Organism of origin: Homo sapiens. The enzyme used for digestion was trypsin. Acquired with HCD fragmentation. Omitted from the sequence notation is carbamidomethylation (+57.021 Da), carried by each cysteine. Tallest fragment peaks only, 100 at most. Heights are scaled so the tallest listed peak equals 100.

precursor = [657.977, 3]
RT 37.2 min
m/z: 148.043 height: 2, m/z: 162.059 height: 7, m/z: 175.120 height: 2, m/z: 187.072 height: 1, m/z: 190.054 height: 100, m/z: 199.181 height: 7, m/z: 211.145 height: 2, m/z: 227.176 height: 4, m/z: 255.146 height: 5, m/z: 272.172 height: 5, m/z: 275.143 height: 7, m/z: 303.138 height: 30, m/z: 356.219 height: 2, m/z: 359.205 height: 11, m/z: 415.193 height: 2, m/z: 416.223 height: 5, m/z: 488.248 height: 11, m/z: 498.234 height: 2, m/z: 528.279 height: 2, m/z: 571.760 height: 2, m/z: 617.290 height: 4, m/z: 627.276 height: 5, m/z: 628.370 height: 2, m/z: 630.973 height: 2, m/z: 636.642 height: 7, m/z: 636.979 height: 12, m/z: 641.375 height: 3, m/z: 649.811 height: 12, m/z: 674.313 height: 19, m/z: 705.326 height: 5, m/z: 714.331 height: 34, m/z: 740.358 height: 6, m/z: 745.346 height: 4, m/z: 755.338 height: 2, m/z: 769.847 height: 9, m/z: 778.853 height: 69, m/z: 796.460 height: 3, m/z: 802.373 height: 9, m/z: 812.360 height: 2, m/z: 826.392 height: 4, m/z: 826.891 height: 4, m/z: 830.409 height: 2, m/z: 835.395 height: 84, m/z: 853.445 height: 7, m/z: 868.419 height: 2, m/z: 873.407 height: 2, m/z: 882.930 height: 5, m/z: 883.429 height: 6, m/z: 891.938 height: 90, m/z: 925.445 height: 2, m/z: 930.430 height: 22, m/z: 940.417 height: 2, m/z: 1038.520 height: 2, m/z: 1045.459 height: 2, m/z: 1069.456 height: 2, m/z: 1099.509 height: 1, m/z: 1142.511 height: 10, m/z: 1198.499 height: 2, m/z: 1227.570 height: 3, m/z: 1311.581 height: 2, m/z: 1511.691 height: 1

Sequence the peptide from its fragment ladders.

The precursor is at m/z 657.977, its charge is 3+, and its neutral mass is 1970.909 Da.

y ions: C-terminus first, starting mass water plus a proton (19.018):
y1 175.120: +156.102 = R
y2 272.172: +97.052 = P
y3 359.205: +87.033 = S
y4 488.248: +129.043 = E
y5 617.290: +129.042 = E
y(n) 745.346: +128.056 = perhaps Q, or A + G (order unknown)
y(n) 802.373: +57.027 = G
y(n) 873.407: +71.034 = A
y(n) 930.430: +57.023 = G
y(n) 1045.459: +115.029 = D
y(n) 1142.511: +97.052 = P
Spacing between the final y ion and MH+: 829.41 = a gap (residues unknown)

The b ladder begins at 1.007 (a proton) and is read from the N-terminus:
b1 190.054: +189.047 = M(+15.99) with the terminal +42.01
b2 303.138: +113.084 = L/I
b3 416.223: +113.085 = L/I
b5 674.313: +258.090 = a mass that would fit E + E
b6 830.409: +156.096 = R
b(n) 1099.509: +269.100 = a gap (residues unknown)
b(n) 1227.570: +128.061 = perhaps Q, or A + G (order unknown)

Partial sequence: [Acetyl]-M[Oxidation]LL[258.090]RPDGAG[128.056]EESPR. Leu and Ile weigh the same, so both are written L.

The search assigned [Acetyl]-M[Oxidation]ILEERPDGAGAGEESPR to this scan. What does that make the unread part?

- EE: calculated 258.085, observed 258.090
- AG: calculated 128.059, observed 128.056
Calculated mass 1970.900 Da; observed 1970.909 Da.

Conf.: 99%
Fragment ions: 190.054 [b1], 891.938 [y17++], 835.395 [y16++], 778.853 [y15++], 714.331 [y14++], 303.138 [b2], 930.430 [y10], 674.313 [b5], 636.979 [prec-CH4SO+++ iso1], 649.811 [b12++], 488.248 [y4], 359.205 [y3], 1142.511 [y12], 769.847 [y15-H2O++], 802.373 [y8], 275.143 [a2], 636.642 [prec-CH4SO+++], 162.059 [a1], 199.181 [internal IL-CO], 883.429 [y17-NH3++], 416.223 [b3], 255.146 [y2-NH3], 882.930 [y17-H2O++], 272.172 [y2], 705.326 [y14-H2O++], 826.891 [y16-H2O++ iso1], 227.176 [internal IL], 745.346 [y7], 617.290 [y5], 826.392 [y16-H2O++], 1227.570 [b11], 175.120 [y1], 498.234 [internal ERPD], 830.409 [b6], 415.193 [internal EER], 528.279 [internal LEER], 356.219 [internal ILE], 571.760 [y12++], 873.407 [y9], 1045.459 [y11], 1099.509 [b9], 187.072 [internal GE]